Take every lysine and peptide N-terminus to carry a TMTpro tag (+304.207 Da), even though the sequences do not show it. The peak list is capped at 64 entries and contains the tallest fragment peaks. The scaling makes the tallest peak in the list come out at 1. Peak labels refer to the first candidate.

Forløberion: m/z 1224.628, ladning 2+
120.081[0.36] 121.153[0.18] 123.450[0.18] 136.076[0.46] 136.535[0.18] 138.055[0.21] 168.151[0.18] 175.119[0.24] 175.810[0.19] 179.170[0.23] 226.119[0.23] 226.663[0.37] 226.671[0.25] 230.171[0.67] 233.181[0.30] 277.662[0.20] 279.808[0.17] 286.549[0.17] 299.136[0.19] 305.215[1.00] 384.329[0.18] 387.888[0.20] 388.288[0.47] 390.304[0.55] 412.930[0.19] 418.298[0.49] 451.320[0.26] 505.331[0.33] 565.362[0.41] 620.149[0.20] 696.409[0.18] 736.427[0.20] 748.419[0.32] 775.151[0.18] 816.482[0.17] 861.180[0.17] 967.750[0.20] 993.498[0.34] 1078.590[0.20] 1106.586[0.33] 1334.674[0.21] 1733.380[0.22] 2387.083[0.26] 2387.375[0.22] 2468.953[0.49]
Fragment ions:
y1	451.32
y2	565.36
y3	696.41
b1	418.30
b2	505.33
b4	748.42
b6	993.50
b7	1106.59
a1	390.30
a7	1078.59
F immonium	120.08
intact tag	305.22
ID: ISENMNLQFENQMNK
Confidence: 0.99
Mods: only the fixed ones
Chemical formula: C92[13C]14H172N24[15N]4O33S2
Explained intensity: 37%
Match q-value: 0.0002
Protein match: Cell division cycle and apoptosis regulator protein 1 (CCAR1, Q8IX12)
Location: 1099-1113
Residues whose order the peaks leave open: E3-N4, M5-N6, Q8-Q12

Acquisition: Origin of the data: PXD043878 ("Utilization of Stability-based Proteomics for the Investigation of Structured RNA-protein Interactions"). Taxon: Homo sapiens. Conditions of this sample: strain: LNCaP; material: nuclear lysate. For digestion, trypsin was used. Instrument and fragmentation method: Orbitrap Exploris 480, HCD.